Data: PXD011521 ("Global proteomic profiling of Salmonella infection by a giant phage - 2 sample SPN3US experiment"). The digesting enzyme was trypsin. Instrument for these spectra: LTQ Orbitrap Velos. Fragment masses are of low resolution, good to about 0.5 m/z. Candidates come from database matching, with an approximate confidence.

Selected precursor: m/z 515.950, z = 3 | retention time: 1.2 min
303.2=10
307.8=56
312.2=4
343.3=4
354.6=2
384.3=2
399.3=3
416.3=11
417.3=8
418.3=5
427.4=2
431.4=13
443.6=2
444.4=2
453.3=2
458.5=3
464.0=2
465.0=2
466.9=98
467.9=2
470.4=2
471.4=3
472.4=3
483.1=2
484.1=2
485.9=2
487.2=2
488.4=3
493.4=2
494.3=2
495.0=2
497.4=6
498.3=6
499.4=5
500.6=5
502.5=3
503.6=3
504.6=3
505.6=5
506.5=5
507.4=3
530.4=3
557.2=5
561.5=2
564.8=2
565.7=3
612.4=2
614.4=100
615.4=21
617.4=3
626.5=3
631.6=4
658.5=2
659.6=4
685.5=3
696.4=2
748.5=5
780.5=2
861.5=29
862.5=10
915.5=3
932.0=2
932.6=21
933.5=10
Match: LPLFYNLAPVDQR
Estimated confidence: 99%
Alternative assignments: none in contention
Chemical formula: C73H112N18O19; Calculated monoisotopic mass: 1544.8351 Da; Matched intensity: 70%; Backbone bonds with an ion: 5 of 12; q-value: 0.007; Neutral mass: 1544.828 Da
Annotation: 303.2 is y2 | 614.4 is y5 | 307.8 is y5++ | 685.5 is y6 | 343.3 is y6++ | 471.4 is b4 | 748.5 is b6 | 861.5 is b7 | 431.4 is b7++ | 932.6 is b8 | 466.9 is b8++ | 615.4 is y5 isotope | 862.5 is b7 isotope | 933.5 is b8 isotope